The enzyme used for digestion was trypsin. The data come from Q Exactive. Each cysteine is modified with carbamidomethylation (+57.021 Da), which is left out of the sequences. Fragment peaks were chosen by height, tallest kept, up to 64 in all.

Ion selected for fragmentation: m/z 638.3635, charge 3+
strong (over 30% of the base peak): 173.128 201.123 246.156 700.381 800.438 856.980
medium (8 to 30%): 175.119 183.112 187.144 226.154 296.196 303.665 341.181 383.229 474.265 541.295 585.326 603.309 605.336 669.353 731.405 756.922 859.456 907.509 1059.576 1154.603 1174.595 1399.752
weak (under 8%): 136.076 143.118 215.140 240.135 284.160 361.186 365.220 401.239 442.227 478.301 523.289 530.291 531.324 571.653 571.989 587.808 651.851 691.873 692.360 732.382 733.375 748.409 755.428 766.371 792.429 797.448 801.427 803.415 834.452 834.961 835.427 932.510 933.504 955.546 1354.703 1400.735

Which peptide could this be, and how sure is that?
VTISLPKDTVQKEIDAR (confident)

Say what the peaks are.
| m/z | ion |
|---|---|
| 175.12 | y1 |
| 246.16 | y2 |
| 361.19 | y3 |
| 474.27 | y4 |
| 603.31 | y5 |
| 731.41 | y6 |
| 859.46 | y7 |
| 1059.58 | y9 |
| 530.29 | y9++ |
| 1174.60 | y10 |
| 587.81 | y10++ |
| 651.85 | y11++ |
| 1399.75 | y12 |
| 700.38 | y12++ |
| 756.92 | y13++ |
| 800.44 | y14++ |
| 856.98 | y15++ |
| 571.65 | y15+++ |
| 907.51 | y16++ |
| 605.34 | y16+++ |
| 201.12 | b2 |
| 401.24 | b4 |
| 955.55 | b9 |
| 834.45 | b15++ |
| 691.87 | y12-NH3++ |
| 748.41 | y13-NH3++ |
| 183.11 | b2-H2O |
| 296.20 | b3-H2O |
| 383.23 | b4-H2O |
| 173.13 | a2 |
| 187.14 | internal TI-CO |
| 215.14 | internal TI |
| 226.15 | internal PK |
| 341.18 | internal PKD |
| 442.23 | internal PKDT |
| 541.30 | internal PKDTV |
| 669.35 | internal PKDTVQ |
| 571.99 | y15+++ 13C |
| 834.96 | b15++ 13C |